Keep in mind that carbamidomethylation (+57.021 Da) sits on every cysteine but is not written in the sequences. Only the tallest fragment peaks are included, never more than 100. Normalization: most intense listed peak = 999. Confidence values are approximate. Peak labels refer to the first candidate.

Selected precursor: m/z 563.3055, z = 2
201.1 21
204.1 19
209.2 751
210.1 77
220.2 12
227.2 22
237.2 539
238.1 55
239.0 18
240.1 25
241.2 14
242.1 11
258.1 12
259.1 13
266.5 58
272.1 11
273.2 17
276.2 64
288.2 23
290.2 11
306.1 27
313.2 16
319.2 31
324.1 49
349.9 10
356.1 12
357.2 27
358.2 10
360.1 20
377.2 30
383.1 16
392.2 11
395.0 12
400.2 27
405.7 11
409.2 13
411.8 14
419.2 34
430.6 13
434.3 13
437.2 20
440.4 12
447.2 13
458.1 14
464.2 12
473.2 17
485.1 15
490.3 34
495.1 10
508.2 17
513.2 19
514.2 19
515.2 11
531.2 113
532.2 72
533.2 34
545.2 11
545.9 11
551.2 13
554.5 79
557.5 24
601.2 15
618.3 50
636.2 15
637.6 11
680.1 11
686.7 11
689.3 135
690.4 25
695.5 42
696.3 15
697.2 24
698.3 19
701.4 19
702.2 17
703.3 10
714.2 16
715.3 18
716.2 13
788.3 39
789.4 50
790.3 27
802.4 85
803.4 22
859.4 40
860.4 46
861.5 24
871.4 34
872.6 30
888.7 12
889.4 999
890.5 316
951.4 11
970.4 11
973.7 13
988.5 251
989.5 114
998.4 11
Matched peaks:
- y8, 889.4
- a2, 209.2
- b2, 237.2
- y8 iso1, 890.5
- y9, 988.5
- y6, 689.3
- y9 iso1, 989.5
- y7, 802.4
- b3, 324.1
- y8-H2O, 871.4
- b4-H2O, 419.2
- y3, 377.2
- b3-H2O, 306.1
- y6 iso1, 690.4
- y7 iso1, 803.4
- y3-NH3, 360.1
- b4, 437.2
Matches:
1. HVSIAQLSDR	0.99
Elemental formula: C47H80N16O16 | Calculated mass: 1124.5938 Da | Mass error: +2.3 ppm | Explained intensity: 65% | Backbone bonds with an ion: 5 of 9 | From protein: Aspartate aminotransferase (aspB, P53001) | Taxon: Bacillus subtilis | Order taken from the database: A5-L7, S8-R10

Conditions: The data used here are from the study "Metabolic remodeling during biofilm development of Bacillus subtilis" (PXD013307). This sample is of Bacillus subtilis subsp. subtilis NCIB 3610 = ATCC 6051 = DSM 10 origin. Experimental condition: strain: NCIB 3610; material: pellicle biofilm cells; time: 28 h. enzyme=trypsin. The experiment used HCD for fragmentation. The fragment scans are low resolution (about ±0.5 m/z).